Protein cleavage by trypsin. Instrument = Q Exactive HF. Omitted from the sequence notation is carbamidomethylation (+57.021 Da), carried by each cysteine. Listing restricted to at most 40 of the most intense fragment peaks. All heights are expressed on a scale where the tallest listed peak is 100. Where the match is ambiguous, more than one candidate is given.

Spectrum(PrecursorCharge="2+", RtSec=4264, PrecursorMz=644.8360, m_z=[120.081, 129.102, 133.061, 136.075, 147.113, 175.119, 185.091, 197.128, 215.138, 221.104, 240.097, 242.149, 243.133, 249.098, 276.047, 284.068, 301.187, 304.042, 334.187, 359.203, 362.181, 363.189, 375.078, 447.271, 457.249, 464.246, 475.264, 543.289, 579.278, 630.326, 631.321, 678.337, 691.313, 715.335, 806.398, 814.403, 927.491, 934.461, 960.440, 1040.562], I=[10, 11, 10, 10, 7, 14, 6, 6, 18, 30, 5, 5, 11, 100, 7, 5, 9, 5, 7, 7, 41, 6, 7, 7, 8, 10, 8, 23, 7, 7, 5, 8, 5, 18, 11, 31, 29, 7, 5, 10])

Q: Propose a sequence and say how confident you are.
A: [Gln->pyro-Glu]-QHIIVEEQGPR
ID confidence: 0.99

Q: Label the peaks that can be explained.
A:
  175.119 y1 +R
  457.249 y4 +QGP
  715.335 y6 +EE
  814.403 y7 +V
  927.491 y8 +I
  464.246 y8++
  1040.562 y9 +I
  249.098 b2 +[Gln->pyro-Glu]-QH
  362.181 b3 +I
  475.264 b4 +I
  221.104 a2
  334.187 a3
  447.271 a4